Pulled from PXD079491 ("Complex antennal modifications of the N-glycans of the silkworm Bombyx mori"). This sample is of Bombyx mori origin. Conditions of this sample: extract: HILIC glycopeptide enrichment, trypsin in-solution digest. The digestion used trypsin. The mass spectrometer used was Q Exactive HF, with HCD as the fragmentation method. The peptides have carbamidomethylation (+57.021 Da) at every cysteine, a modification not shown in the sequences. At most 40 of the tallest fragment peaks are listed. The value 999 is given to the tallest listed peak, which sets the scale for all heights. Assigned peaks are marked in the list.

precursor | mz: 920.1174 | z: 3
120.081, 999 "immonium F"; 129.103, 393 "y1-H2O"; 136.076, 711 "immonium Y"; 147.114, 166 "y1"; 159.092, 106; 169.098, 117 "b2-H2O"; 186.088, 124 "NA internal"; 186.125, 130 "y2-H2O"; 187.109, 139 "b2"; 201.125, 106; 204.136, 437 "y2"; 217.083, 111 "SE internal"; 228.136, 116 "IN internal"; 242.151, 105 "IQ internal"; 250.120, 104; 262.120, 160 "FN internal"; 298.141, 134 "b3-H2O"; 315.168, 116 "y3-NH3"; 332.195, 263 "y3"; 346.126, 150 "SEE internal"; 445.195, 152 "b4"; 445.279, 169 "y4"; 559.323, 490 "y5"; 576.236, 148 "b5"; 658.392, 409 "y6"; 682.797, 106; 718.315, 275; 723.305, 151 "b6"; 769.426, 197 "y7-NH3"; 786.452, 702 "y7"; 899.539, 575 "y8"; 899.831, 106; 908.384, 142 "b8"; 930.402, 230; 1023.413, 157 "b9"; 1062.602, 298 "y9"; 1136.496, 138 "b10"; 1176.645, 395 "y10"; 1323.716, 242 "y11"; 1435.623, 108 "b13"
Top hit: VSEEMFNADINNAFNYIQVNLQGK 99%
Chemical formula: C121H184N32O40S | Monoisotopic mass: 2757.3068 Da | Mass error: +8.5 ppm | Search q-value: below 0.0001 | Species: Bombyx mori | Neutral mass: 2757.330 Da | Residues whose order the peaks leave open: V1-S2, N7-A8, N11-A13